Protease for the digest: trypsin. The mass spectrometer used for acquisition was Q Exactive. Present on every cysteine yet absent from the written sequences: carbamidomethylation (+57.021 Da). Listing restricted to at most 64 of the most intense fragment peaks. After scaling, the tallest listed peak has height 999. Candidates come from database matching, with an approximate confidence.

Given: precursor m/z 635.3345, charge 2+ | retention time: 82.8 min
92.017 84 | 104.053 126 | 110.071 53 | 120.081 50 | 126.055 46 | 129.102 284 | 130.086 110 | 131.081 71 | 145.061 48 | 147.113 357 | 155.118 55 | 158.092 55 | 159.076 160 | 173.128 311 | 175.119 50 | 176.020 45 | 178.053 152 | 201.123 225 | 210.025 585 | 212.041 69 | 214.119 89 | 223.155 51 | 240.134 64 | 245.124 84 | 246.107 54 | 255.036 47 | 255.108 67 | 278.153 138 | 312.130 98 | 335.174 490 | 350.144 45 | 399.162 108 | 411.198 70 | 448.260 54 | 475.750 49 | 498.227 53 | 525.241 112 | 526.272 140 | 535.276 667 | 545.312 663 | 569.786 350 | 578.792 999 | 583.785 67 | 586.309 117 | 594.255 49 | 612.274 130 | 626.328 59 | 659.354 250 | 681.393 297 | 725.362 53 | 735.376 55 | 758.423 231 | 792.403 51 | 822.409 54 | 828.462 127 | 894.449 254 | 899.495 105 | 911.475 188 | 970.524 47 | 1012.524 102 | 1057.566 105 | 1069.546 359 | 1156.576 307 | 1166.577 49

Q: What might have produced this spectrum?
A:
  ISGTH[+15.9949]VNPLGMK (90%)

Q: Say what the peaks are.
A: 578.792 y11^2 | 535.276 y10^2 | 545.312 y5 | 335.174 y3 | 1069.546 y10 | 147.113 y1 | 569.786 y11-18^2 | 173.128 a2 | 1156.576 y11 | 129.102 y1-18 | 894.449 y8-17 | 659.354 y6 | 758.423 y7 | 201.123 b2 | 911.475 y8 | 159.076 int GT | 526.272 y10-18^2 | 278.153 y2 | 104.053 imm M | 130.086 y1-17 | 399.162 int SGTH[+15.9949] | 1012.524 y9 | 312.130 int GTH[+15.9949] | 214.119 int VN | 131.081 int GT-28 | 411.198 int GTH[+15.9949]V | 255.108 int TH[+15.9949] | 240.134 b3-18 | 626.328 prec-18^2 | 246.107 int SGT | 822.409 b8 | 448.260 y4 | 110.071 imm H | 725.362 b7 | 145.061 int SG